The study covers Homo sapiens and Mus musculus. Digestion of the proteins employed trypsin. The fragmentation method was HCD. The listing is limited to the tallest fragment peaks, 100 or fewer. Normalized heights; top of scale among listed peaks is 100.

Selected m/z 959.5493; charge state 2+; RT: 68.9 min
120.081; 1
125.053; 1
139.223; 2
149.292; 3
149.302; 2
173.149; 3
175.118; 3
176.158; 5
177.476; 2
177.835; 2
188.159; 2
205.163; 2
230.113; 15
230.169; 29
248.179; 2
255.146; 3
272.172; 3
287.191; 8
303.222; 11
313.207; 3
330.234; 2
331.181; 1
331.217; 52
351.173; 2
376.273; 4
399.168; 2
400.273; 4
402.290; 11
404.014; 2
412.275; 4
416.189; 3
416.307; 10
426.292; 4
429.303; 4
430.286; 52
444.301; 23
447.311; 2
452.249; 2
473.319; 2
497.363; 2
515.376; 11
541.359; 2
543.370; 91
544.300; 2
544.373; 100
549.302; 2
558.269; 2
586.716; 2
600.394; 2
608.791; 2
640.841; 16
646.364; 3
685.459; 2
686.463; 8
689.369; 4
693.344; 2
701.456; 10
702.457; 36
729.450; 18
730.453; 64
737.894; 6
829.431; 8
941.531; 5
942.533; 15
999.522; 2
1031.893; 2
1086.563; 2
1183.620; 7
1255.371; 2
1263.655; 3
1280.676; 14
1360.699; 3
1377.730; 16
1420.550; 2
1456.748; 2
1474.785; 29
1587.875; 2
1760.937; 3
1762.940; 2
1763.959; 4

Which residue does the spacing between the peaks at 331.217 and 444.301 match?
Gap: 113.084 | Match: leucine or isoleucine (L/I) | Residue mass: 113.084

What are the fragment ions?
175.118 is y1 | 272.172 is y2 | 829.431 is y7 | 999.522 is y9 | 1086.563 is y10 | 1183.620 is y11 | 1280.676 is y12 | 640.841 is y12 2+ | 1377.730 is y13 | 689.369 is y13 2+ | 1474.785 is y14 | 737.894 is y14 2+ | 1587.875 is y15 | 331.217 is b1 | 444.301 is b2 | 541.359 is b3 | 255.146 is y2-NH3 | 1263.655 is y12-NH3 | 1360.699 is y13-NH3 | 1456.748 is y14-H2O | 426.292 is b2-H2O | 303.222 is a1 | 416.307 is a2 | 452.249 is internal-PPSGL | 549.302 is internal-PPPSGL | 558.269 is internal-PFNAQ | 120.081 is immonium F | 230.169 is whole tag

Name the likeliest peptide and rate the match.
[TMT6plex]-TLPPPPSGLPFNAQPR, high, 90%